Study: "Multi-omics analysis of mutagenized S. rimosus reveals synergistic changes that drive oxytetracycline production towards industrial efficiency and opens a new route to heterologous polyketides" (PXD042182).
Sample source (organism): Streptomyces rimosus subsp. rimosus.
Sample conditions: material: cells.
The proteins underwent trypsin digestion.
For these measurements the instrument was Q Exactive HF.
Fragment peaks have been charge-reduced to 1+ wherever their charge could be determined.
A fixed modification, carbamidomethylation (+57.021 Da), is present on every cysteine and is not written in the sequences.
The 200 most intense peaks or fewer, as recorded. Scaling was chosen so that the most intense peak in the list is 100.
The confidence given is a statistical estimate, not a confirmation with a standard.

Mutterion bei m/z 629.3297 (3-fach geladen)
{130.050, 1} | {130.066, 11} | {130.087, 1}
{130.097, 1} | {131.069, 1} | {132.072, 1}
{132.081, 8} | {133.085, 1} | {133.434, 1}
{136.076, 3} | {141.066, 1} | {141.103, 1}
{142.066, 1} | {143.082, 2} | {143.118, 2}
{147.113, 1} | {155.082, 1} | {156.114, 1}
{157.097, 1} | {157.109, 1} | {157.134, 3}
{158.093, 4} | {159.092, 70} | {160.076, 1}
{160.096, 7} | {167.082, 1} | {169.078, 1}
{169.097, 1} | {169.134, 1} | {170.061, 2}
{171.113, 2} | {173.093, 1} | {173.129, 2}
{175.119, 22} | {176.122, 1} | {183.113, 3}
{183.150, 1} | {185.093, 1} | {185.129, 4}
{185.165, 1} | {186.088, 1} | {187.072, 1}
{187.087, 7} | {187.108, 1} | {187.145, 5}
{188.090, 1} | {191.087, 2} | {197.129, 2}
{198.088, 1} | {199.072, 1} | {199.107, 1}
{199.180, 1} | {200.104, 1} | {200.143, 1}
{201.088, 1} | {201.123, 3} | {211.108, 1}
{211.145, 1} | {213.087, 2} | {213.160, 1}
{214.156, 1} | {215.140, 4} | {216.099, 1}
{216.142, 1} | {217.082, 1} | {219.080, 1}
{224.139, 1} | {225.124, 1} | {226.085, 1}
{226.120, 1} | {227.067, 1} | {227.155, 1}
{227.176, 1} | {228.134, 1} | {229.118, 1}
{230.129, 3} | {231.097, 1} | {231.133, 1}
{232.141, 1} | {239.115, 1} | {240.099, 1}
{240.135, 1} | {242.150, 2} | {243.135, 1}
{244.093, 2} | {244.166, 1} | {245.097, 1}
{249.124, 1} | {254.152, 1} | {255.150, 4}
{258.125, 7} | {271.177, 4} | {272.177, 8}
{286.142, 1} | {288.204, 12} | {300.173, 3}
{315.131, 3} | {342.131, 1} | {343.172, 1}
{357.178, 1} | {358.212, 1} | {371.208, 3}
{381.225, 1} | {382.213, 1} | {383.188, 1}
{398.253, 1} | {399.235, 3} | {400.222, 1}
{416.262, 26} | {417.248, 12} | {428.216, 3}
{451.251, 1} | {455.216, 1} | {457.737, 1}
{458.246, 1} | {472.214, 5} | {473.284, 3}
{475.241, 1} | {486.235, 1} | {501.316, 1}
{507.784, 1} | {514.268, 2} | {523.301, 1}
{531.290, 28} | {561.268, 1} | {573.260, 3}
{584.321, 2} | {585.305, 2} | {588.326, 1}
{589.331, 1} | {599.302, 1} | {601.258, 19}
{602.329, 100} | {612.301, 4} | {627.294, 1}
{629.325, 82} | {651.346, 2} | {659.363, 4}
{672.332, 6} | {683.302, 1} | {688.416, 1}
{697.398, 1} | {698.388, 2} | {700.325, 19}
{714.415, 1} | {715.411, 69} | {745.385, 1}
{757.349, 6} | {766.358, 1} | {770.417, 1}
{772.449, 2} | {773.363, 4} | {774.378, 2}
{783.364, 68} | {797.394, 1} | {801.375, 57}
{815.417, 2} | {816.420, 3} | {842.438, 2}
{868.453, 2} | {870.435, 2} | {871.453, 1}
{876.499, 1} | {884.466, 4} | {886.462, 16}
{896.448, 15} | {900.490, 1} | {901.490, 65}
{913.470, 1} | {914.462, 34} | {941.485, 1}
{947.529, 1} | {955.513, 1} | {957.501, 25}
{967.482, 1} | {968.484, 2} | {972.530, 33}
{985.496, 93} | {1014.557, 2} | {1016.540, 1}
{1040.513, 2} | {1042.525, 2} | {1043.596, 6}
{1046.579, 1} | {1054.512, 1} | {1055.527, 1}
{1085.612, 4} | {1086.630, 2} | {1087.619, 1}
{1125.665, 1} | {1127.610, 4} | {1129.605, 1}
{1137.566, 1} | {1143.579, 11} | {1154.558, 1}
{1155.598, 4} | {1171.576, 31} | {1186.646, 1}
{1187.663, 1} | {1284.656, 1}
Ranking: {"RGEEEVTLAWLADQLR": "firm, 99%"}
Precursor mass error: -1.1 ppm
Intensity explained: 78%
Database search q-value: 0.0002
Organism: Streptomyces rimosus
Fragment matches:
| m/z | ion |
|---|---|
| 157.11 | y1-H2O+ |
| 157.13 | int. LA-CO |
| 158.09 | y1-NH3+ |
| 159.09 | Imm-W |
| 160.10 | Imm-W 13C |
| 173.13 | int. VT-CO |
| 175.12 | y1+ |
| 176.12 | y1+ 13C |
| 183.11 | int. VT-H2O |
| 185.13 | int. LA |
| 187.07 | int. GE |
| 187.15 | int. TL-CO |
| 197.13 | int. TL-H2O |
| 201.12 | int. VT |
| 211.11 | int. EV-H2O |
| 214.16 | int. QL-CO |
| 215.14 | int. TL |
| 216.10 | int. DQ-CO |
| 216.14 | int. TL 13C |
| 229.12 | int. EV |
| 230.13 | int. AW-CO |
| 231.13 | int. AW-CO 13C |
| 242.15 | int. QL |
| 244.09 | int. DQ |
| 245.10 | int. DQ 13C |
| 258.13 | int. AW |
| 271.18 | y2-NH3+ |
| 272.18 | int. WL-CO |
| 288.20 | y2+ |
| 300.17 | int. WL |
| 315.13 | int. ADQ |
| 343.17 | b3+ |
| 357.18 | int. DQL |
| 358.21 | y6++ |
| 371.21 | int. LAW |
| 398.25 | y3-H2O+ |
| 399.24 | y3-NH3+ |
| 416.26 | y3+ |
| 428.22 | int. LADQ |
| 451.25 | y7++ |
| 457.74 | b8++ |
| 472.21 | b4+ |
| 486.24 | int. WLAD |
| 514.27 | y4-NH3+ |
| 531.29 | y4+ |
| 573.26 | a5+ |
| 584.32 | y5-H2O+ |
| 585.31 | y5-NH3+ |
| 601.26 | b5+ |
| 602.33 | y5+ |
| 672.33 | a6+ |
| 683.30 | b6-NH3+ |
| 697.40 | y6-H2O+ |
| 698.39 | y6-NH3+ |
| 700.33 | b6+ |
| 715.41 | y6+ |
| 783.36 | b7-H2O+ |
| 801.38 | b7+ |
| 884.47 | y7-NH3+ |
| 886.46 | a8+ |
| 896.45 | b8-H2O+ |
| 901.49 | y7+ |
| 914.46 | b8+ |
| 957.50 | a9+ |
| 967.48 | b9-H2O+ |
| 972.53 | y8+ |
| 985.50 | b9+ |
| 1085.61 | y9+ |
| 1143.58 | a10+ |
| 1154.56 | b10-NH3+ |
| 1171.58 | b10+ |
| 1284.66 | b11+ |